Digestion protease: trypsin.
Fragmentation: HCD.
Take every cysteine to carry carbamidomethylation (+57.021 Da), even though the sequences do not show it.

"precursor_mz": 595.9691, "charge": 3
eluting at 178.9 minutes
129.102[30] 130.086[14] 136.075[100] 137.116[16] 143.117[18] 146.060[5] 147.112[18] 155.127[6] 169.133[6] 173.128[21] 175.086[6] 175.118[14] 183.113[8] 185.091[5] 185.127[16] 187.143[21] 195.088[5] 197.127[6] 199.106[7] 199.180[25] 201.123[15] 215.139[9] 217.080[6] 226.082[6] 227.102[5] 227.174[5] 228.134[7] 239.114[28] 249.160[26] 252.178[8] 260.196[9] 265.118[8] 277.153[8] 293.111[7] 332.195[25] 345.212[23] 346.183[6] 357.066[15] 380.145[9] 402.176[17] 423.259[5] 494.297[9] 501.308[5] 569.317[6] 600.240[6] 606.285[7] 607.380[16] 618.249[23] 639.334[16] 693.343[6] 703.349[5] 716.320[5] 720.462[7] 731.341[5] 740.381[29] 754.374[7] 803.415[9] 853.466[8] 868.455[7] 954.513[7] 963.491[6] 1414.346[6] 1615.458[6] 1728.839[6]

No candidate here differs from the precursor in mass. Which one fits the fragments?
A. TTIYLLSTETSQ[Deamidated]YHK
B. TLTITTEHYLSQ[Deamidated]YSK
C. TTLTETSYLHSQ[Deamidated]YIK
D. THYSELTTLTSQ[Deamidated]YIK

Option D.

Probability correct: 0.99
Interpreted peaks: 147.112 -> y1; 260.196 -> y2; 423.259 -> y3; 639.334 -> y5; 740.381 -> y6; 853.466 -> y7; 954.513 -> y8; 239.114 -> b2; 402.176 -> b3; 618.249 -> b5; 731.341 -> b6; 129.102 -> y1-H2O; 130.086 -> y1-NH3; 600.240 -> b5-H2O; 380.145 -> int YSE; 136.075 -> imm. Y